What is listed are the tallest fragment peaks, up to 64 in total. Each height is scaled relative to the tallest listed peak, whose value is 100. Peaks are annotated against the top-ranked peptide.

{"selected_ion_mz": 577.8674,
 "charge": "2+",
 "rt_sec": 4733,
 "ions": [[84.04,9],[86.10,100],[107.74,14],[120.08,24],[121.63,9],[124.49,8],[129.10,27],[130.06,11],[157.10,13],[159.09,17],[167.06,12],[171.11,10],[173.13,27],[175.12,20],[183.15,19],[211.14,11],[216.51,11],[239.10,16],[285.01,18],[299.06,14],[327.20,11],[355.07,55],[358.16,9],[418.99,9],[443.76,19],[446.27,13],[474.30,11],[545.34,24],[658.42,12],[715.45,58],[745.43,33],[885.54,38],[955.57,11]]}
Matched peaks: [(86.10, "imm L/I"), (129.10, "a2"), (157.10, "b2"), (171.11, "int LG"), (175.12, "y1"), (327.20, "b4"), (474.30, "y4"), (545.34, "y5"), (658.42, "y6"), (715.45, "y7"), (885.54, "y9")]
Top candidate: GVLGLGLALVSR
Match probability: 0.99
Other candidates: none found
Mods: none; Error: +1.7 ppm; Bonds covered: 8 of 11; Protein's organism: Aspergillus brasiliensis; Residues the ladder does not order: G1-V2, L9-S11

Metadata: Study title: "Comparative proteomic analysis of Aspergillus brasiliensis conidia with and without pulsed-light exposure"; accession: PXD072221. Biological source: Aspergillus brasiliensis CBS 101740. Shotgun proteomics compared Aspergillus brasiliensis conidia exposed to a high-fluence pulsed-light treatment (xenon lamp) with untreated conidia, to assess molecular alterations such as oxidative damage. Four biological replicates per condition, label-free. Sample details: strain: CBS 101740; material: conidia; treatment: untreated control; dose: 0 J/cm2. The peptides come from proteins digested with trypsin. These spectra were measured on Q Exactive HF.